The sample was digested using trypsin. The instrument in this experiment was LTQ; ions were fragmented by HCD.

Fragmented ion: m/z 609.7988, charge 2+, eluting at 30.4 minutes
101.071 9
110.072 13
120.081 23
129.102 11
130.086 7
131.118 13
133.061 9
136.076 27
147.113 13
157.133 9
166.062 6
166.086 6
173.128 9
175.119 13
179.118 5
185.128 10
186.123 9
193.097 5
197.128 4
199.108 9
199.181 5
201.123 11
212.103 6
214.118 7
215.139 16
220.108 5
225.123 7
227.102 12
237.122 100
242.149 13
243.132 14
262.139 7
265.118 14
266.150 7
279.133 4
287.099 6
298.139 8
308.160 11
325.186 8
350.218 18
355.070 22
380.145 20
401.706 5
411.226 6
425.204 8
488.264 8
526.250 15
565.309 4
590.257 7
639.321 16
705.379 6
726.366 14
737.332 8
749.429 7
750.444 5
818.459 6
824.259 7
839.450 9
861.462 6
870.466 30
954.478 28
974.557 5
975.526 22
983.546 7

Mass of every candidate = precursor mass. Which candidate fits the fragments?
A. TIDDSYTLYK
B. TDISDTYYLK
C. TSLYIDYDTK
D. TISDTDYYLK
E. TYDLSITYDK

Answer: E
In terms of matched b and y ions, the counts are 2 for A, 2 for B, 2 for C, 3 for D and 9 for E.

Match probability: 0.99
Fragment ions: 237.122 [a2], 954.478 [y8], 136.076 [imm(Y)], 380.145 [b3], 526.250 [y4], 726.366 [y6], 265.118 [b2], 147.113 [y1], 129.102 [y1-H2O], 839.450 [y7], 425.204 [y3], 262.139 [y2], 130.086 [y1-NH3], 411.226 [y7-H2O²⁺]